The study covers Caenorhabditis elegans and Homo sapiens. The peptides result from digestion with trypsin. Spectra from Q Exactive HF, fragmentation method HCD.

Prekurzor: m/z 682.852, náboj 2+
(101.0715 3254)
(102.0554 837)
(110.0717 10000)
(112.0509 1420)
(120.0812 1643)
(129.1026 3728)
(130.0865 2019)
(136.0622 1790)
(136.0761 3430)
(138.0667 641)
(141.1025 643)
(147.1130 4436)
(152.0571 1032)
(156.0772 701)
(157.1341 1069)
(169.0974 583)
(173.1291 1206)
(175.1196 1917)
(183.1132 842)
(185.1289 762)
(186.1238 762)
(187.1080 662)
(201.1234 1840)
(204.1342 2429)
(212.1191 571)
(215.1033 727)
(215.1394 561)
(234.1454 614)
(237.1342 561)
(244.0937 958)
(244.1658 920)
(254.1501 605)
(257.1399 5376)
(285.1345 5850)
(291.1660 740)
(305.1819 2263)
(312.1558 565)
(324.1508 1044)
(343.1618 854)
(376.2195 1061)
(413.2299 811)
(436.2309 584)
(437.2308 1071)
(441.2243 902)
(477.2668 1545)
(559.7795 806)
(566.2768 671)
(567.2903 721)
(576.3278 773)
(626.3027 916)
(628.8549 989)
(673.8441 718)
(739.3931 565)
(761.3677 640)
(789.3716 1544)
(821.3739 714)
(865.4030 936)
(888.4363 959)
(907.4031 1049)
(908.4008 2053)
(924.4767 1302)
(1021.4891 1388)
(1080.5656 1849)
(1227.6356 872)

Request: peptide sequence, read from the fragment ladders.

Charge 2+ and m/z 682.852 put the neutral mass of the precursor at 1363.689 Da.

The y-ion series, read from the C-terminus, with a start of 19.018 (water plus a proton):
y1 147.1130: +128.0952 = K
y2 204.1342: +57.0212 = G
y3 305.1819: +101.0477 = T
y4 376.2195: +71.0376 = A
y5 477.2668: +101.0473 = T
y7 739.3931: +262.1263 = tentatively V + Y, order unknown
y9 924.4767: +185.0836 = tentatively A + N, or G + Q, order unknown
y? 1080.5656: +156.0889 = tentatively R, or G + V, order unknown
y? 1227.6356: +147.0700 = F
End of the y ladder to MH+: 137.06 = H

b ions read from the N-terminal end; the starting point is a proton (1.007):
b2 285.1345: +284.1272 = tentatively F + H, order unknown
b? 441.2243: +156.0898 = tentatively R, or G + V, order unknown
b? 626.3027: +185.0784 = tentatively A + N, or G + Q, order unknown
b? 789.3716: +163.0689 = Y
b? 888.4363: +99.0647 = V

Combined: HF[156.0898][185.0784]YVTATGK. These steps give only the mass of each gap.

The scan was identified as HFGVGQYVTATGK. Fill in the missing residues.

156.0898 Da is GV, whose residues add up to 156.090.
185.0784 Da is GQ, whose residues add up to 185.080.
Its calculated mass is 1363.688 Da, and the precursor gives 1363.689.

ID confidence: 99%
Fragment annotation: 110.0717 (Imm-H); 285.1345 (b(2)); 257.1399 (a(2)); 147.1130 (y(1)); 129.1026 (y(1)-H2O); 136.0761 (Imm-Y); 101.0715 (Imm-Q); 204.1342 (y(2)); 305.1819 (y(3)); 130.0865 (y(1)-NH3); 1080.5656 (y(11)); 201.1234 (VT internal); 120.0812 (Imm-F); 477.2668 (y(5)); 789.3716 (b(7)); 924.4767 (y(9)); 173.1291 (VT-CO internal); 376.2195 (y(4)); 888.4363 (b(8)); 626.3027 (b(6)); 441.2243 (b(4)); 1227.6356 (y(12)); 183.1132 (VT-H2O internal); 413.2299 (a(4)); 186.1238 (y(2)-H2O); 673.8441 (prec-H2O++); 187.1080 (y(2)-NH3); 761.3677 (a(7)); 739.3931 (y(7))